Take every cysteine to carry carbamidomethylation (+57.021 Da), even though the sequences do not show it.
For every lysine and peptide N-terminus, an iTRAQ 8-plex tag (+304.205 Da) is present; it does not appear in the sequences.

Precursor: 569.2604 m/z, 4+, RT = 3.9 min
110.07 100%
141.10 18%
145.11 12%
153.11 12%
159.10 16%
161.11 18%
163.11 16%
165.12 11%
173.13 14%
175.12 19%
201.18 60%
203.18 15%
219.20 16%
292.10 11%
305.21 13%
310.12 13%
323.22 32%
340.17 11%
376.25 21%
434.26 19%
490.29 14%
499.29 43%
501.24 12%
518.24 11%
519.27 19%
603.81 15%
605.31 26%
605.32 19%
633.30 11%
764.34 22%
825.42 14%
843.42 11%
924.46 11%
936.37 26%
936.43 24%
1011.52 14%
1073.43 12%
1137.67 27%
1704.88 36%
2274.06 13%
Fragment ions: [(110.07, "imm H"), (175.12, "y1"), (305.21, "cleaved tag"), (376.25, "b1"), (490.29, "b2"), (501.24, "y4-NH3"), (605.32, "b3"), (633.30, "y5"), (764.34, "y6"), (825.42, "b5-H2O"), (843.42, "b5"), (924.46, "b6-H2O"), (936.37, "y8"), (1011.52, "b7-H2O"), (1073.43, "y9")]
Assignment: ANDHTVSATHGDMDQNTR
Confidence: firm, 99%
PTMs: only the fixed ones
Monoisotopic mass: 2273.0398 Da
Mass error: -12.0 ppm
Backbone bonds with an ion: 9 of 17
Measured neutral mass: 2273.012 Da
Order not fixed by the main ion series: H4-T5, V6-T9, G11-D12, D14-T17

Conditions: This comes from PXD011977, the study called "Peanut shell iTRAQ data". The sample is from Arachis hypogaea. Experimental condition: run type: fraction series; material: shell; extract: high-pH reversed-phase peptide fraction; itraq channels: mixed treatment conditions. For digestion, trypsin was used. The mass spectrometer was TripleTOF 5600.